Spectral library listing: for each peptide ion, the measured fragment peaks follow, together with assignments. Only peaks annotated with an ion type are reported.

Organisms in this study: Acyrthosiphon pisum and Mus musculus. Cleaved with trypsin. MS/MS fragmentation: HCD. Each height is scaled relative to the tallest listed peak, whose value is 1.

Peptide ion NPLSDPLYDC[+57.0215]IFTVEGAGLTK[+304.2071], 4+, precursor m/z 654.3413
120.081, 0.469 (imm F)
136.076, 0.629 (imm Y)
173.128, 0.138 (int LS-CO)
183.149, 0.076 (int PL-CO)
201.123, 0.104 (int LS)
211.144, 0.069 (int PL)
212.103, 0.098 (b2+)
215.139, 0.073 (int LT)
231.113, 0.119 (int FT-H2O)
249.123, 0.094 (int FT)
276.065, 0.081 (int DC[+57.0215])
276.688, 0.094 (y2++)
279.098, 0.091 (int YD)
305.215, 0.078 (whole tag)
308.161, 0.079 (b3-NH3+)
325.187, 0.156 (b3+)
413.203, 0.124 (int PLSD)
451.320, 0.812 (y1+)
489.235, 0.107 (int DPLY)
509.236, 0.105 (b5-H2O+)
527.247, 0.234 (b5+)
552.368, 1.000 (y2+)
624.299, 0.133 (b6+)
665.452, 0.098 (y3+)
704.463, 0.146 (y4-H2O+)
722.473, 0.292 (y4+)
737.383, 0.400 (b7+)
832.521, 0.093 (y6-H2O+)
850.532, 0.151 (y6+)
900.447, 0.134 (b8+)
961.563, 0.084 (y7-H2O+)
979.574, 0.090 (y7+)
1015.474, 0.099 (b9+)
1175.504, 0.098 (b10+)
ID confidence: very strong

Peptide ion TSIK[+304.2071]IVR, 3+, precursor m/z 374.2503
158.092, 0.095 (y1-NH3+)
161.092, 0.644 (a2+)
171.076, 0.107 (b2-H2O+)
175.119, 0.692 (y1+)
185.165, 0.093 (int IV-CO)
189.087, 0.370 (b2+)
213.160, 0.054 (int IV)
257.161, 0.137 (y2-NH3+)
274.188, 0.343 (y2+)
284.161, 0.084 (b3-H2O+)
305.215, 0.403 (whole tag)
387.271, 0.790 (y3+)
410.291, 1.000 (y4++)
466.833, 0.541 (y5++)
510.349, 0.373 (y6++)
518.398, 0.054 (int IK[+304.2071]-CO)
546.393, 0.231 (int IK[+304.2071])
633.426, 0.111 (int SIK[+304.2071])
ID confidence: very strong

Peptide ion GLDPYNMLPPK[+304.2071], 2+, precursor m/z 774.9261
136.076, 0.247 (imm Y)
143.118, 0.052 (a2+)
171.113, 0.053 (b2+)
305.215, 0.132 (whole tag)
375.167, 0.273 (int PYN)
451.320, 0.530 (y1+)
506.207, 0.103 (int PYNM)
548.373, 0.381 (y2+)
643.272, 0.061 (b6-NH3+)
645.426, 1.000 (y3+)
758.511, 0.078 (y4+)
ID confidence: very strong